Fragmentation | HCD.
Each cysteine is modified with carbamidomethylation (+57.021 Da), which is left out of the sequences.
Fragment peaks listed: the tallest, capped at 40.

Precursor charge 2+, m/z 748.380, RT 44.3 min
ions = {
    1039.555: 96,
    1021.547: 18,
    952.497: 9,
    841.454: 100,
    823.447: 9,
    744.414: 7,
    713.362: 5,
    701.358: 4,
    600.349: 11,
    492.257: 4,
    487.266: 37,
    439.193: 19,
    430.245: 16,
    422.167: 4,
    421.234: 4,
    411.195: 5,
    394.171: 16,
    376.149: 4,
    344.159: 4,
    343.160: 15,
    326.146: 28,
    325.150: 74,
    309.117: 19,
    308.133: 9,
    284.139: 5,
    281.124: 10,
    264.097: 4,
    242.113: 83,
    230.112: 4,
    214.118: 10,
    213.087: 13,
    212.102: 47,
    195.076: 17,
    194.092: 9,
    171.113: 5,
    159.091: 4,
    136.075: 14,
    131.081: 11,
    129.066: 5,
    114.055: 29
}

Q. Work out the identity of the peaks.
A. y3 (430.245), y4 (487.266), y5 (600.349), y8 (841.454), y8^2 (421.234), y10 (1039.555), b1 (114.055), b2 (242.113), b3 (343.160), y8-18 (823.447), y10-18 (1021.547), b3-18 (325.150), b4-18 (439.193), a2 (214.118), internal LG (171.113), internal NP (212.102), internal QT (230.112), internal PW (284.139), internal QTN-18 (326.146), internal QTN (344.159), imm(W) (159.091)

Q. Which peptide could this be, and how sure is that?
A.
1. (ac)-AQTNPTPGSLGPWK (prob. 99%)

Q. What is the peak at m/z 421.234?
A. The signal at m/z 421.234 is annotated y8^2: the last 8 residues (PGSLGPWK), charge 2+.

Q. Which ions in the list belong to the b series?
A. b1, b2 and b3.